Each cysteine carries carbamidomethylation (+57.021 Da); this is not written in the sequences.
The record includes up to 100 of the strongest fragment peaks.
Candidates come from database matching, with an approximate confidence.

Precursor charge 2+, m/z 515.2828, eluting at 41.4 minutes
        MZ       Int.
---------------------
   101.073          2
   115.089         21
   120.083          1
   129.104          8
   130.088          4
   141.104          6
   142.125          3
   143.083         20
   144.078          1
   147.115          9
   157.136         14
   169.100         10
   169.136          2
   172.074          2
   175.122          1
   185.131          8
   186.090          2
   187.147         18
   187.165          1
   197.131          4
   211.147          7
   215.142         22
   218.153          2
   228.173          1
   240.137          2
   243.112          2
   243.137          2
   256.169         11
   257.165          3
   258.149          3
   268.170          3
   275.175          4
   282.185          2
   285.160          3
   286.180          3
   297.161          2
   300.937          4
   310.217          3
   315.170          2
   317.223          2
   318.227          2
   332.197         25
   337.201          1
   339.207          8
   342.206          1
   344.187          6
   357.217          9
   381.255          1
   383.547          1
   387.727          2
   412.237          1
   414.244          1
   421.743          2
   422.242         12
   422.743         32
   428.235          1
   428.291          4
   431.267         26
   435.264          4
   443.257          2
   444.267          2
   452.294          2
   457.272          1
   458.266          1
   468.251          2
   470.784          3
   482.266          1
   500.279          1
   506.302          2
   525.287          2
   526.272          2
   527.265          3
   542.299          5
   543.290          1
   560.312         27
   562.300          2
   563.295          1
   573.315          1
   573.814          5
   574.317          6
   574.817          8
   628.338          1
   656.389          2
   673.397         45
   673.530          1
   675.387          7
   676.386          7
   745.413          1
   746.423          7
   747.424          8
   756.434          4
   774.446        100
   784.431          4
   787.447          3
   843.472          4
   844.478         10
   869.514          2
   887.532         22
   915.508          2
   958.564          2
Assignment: NGAMEVPAIK (prob. 0.90)
Elemental formula: C44H76N12O14S
Calculated mass: 1028.5325 Da
Precursor error: +18.0 ppm
Intensity explained: 5%
Backbone bonds with an ion: 5 of 9
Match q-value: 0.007
Species: Carnobacterium divergens
Measured neutral mass: 1028.551 Da
Order not fixed by the main ion series: M4-V6, P7-I9
Fragment matches:
147.115,y(1)+
428.291,y(4)+
787.447,y(7)+
915.508,y(9)+
172.074,b(2)+
243.112,b(3)+
129.104,y(1)-H2O+
130.088,y(1)-NH3+
144.078,a(2)+

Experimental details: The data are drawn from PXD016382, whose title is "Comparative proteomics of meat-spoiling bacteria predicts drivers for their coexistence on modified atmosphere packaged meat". Experimental condition: material: bacterial cells; medium: meat simulation medium; time: exponential growth phase. The protein sample was treated with trypsin for digestion. Precursors were fragmented using HCD; instrument: Q Exactive HF-X.